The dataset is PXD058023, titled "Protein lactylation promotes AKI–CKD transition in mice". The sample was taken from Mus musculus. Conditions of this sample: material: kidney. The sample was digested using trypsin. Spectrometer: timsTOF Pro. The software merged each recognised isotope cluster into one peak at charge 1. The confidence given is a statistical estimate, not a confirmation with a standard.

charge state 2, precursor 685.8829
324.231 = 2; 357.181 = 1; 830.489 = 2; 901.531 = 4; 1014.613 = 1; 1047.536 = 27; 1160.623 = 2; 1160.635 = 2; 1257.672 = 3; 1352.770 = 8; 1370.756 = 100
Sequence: LPIPK(hib)LEDTMK
Conf.: outside chance
Competing matches: LPIPKLEDTMK(hib), outside chance
Measured neutral mass: 1369.751 Da
What each peak is, taking the likeliest candidate: {"b3": 324.231, "y8": 1047.536, "y9": 1160.623, "y10": 1257.672, "precursor": 1370.756}